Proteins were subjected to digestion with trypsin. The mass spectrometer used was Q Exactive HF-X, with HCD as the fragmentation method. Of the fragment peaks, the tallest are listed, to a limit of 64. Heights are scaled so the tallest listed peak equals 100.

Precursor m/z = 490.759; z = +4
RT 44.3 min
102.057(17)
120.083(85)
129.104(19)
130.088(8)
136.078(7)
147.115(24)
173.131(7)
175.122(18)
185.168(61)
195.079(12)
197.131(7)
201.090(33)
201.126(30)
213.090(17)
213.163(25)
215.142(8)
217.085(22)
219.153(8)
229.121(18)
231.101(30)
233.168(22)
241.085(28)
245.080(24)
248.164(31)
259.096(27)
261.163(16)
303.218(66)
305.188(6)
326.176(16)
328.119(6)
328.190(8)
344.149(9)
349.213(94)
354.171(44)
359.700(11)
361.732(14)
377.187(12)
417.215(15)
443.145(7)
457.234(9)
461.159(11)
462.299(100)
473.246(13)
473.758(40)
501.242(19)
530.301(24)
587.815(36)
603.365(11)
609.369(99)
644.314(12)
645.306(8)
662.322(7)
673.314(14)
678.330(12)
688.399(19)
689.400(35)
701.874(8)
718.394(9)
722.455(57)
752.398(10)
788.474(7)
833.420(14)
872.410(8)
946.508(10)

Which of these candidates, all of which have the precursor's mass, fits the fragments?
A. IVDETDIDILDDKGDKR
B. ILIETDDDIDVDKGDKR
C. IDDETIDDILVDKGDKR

The answer is A. How many b and y ions does each candidate match? 17 for A, 5 for B and 7 for C.

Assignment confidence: confident, 99%
Fragment matches:
175.122  y1
303.218  y2
603.365  y5
718.394  y6
359.700  y6(2+)
833.420  y7
417.215  y7(2+)
946.508  y8
473.758  y8(2+)
530.301  y9(2+)
587.815  y10(2+)
701.874  y12(2+)
752.398  y13(2+)
213.163  b2
328.190  b3
457.234  b4
673.314  b6
185.168  a2
344.149  VDE internal
461.159  DETD internal
102.057  imm E